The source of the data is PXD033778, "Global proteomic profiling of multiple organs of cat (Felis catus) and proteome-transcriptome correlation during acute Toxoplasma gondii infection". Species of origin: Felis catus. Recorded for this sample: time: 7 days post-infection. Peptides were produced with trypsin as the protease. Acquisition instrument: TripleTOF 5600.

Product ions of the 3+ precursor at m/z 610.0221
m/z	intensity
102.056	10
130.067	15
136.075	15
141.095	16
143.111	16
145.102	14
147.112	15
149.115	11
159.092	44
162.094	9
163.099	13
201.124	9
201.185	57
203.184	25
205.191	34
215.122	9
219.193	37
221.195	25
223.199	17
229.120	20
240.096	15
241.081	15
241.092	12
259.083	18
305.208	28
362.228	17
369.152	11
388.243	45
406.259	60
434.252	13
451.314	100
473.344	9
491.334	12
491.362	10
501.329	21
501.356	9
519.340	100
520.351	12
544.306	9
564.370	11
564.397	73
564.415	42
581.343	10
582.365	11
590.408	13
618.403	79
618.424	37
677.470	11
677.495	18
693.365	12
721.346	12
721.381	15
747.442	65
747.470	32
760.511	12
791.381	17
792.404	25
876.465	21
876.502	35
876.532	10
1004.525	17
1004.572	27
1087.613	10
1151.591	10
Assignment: (itraq8)-TIVEEQM(ox)ILK(itraq8), probability 0.99
Mods: an iTRAQ 8-plex tag on the N-terminus, oxidation on M7 and an iTRAQ 8-plex tag on K10
Matched intensity: 39%
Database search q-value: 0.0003
Protein's organism: Felis catus
Precursor neutral mass: 1827.044 Da
Residues the ladder does not order: none
Fragment assignments:
b1 406.259
y1 451.314
b2-H2O 501.329
b2 519.340
y2 564.397
a3 590.408
b3 618.403
y3 677.495
b4 747.442
b5 876.502
b6 1004.572
b7 1151.591